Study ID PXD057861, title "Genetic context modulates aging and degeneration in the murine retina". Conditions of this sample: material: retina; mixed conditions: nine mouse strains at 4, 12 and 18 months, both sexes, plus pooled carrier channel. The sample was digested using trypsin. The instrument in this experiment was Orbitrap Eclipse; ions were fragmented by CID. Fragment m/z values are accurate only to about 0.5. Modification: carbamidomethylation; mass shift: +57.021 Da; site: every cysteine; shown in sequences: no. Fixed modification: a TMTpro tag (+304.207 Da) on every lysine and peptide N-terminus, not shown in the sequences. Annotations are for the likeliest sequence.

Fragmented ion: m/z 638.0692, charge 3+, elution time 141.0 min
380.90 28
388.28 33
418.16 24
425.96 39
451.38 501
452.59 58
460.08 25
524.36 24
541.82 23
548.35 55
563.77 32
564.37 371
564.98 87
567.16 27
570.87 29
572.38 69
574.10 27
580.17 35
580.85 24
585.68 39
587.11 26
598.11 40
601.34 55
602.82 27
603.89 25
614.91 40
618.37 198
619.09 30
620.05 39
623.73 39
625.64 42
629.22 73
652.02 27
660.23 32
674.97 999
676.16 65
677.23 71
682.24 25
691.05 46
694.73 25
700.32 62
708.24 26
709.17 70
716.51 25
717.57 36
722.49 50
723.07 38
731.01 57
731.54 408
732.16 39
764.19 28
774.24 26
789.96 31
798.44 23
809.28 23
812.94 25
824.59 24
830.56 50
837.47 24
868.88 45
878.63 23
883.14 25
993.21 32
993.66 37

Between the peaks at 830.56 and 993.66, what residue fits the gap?
Taking the difference yields 163.10, in agreement with tyrosine (Y), residue mass 163.06.

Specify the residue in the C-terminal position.
That is lysine (K).

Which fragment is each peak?
451.38: y1 +K, 564.37: y2 +I, 717.57: b3 +LIW, 830.56: b4 +L, 993.66: b5 +Y, 618.37: b7^2 +QN, 674.97: b8^2 +L, 731.54: b9^2 +I

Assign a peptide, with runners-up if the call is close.
LIWLYQNLIK (confidence 99%)

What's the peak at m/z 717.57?
At m/z 717.57 the ion is b3, which denotes the first 3 residues (LIW), charge 1+.